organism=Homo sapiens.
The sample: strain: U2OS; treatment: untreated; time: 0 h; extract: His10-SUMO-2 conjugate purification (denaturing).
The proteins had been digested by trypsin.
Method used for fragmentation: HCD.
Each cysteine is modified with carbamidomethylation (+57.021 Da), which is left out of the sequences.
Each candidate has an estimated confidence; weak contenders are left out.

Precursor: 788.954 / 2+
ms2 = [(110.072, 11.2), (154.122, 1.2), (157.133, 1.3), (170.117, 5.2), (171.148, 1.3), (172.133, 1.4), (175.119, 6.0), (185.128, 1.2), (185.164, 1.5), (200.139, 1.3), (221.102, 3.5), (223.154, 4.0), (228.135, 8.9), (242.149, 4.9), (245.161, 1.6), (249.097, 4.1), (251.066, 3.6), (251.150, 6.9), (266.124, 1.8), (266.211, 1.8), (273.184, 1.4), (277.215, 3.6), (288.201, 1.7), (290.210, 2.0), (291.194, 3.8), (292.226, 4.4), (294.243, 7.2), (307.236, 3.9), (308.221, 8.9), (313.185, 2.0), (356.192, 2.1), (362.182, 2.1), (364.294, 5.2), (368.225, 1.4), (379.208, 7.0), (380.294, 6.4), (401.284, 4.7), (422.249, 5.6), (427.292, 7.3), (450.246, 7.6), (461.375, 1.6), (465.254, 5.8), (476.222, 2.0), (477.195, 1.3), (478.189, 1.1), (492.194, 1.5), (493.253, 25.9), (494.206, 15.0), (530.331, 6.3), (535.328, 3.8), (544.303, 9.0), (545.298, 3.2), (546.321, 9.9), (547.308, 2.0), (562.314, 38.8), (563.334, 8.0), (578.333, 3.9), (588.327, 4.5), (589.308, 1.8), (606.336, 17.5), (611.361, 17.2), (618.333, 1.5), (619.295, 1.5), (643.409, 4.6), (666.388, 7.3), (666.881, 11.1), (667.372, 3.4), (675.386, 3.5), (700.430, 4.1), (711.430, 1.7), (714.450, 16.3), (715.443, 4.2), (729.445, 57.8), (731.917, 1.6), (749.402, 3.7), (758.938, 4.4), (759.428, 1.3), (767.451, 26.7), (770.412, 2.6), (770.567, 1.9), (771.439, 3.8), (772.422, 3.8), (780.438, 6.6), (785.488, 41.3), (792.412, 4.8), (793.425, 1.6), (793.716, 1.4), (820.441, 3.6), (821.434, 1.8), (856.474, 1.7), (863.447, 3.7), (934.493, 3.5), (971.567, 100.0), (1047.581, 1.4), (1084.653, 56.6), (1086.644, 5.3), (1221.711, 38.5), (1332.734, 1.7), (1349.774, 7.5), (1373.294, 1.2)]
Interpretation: (carb)-AIQHLWAAIEIIR
Confidence in the match: confident
Elemental formula: C73H117N21O18
Calculated monoisotopic mass: 1575.8885 Da
Matched intensity: 57%
Backbone bonds with an ion: 11 of 12
From protein: Zinc finger MYND domain-containing protein 11 (ZMYND11, Q15326)
Protein's organism: Homo sapiens
Fragment annotation:
| m/z | ion |
|---|---|
| 110.072 | imm(H) |
| 157.133 | internal-AI-CO |
| 175.119 | y_1 |
| 185.128 | internal-AI |
| 200.139 | a_2 |
| 223.154 | internal-HL-CO |
| 228.135 | b_2 |
| 242.149 | internal-IQ |
| 251.150 | internal-HL |
| 266.124 | internal-QH |
| 288.201 | y_2 |
| 356.192 | b_3 |
| 379.208 | internal-IQH |
| 401.284 | y_3 |
| 465.254 | a_4 |
| 476.222 | b_4-NH3 |
| 493.253 | b_4 |
| 530.331 | y_4 |
| 588.327 | b_5-H2O |
| 589.308 | b_5-NH3 |
| 606.336 | b_5 |
| 611.361 | y_10^2+ |
| 643.409 | y_5 |
| 666.388 | y_11-H2O^2+ |
| 666.881 | y_11-NH3^2+ |
| 675.386 | y_11^2+ |
| 714.450 | y_6 |
| 780.438 | p-NH3^2+ |
| 785.488 | y_7 |
| 792.412 | b_6 |
| 863.447 | b_7 |
| 934.493 | b_8 |
| 971.567 | y_8 |
| 1047.581 | b_9 |
| 1084.653 | y_9 |
| 1221.711 | y_10 |
| 1332.734 | y_11-NH3 |
| 1349.774 | y_11 |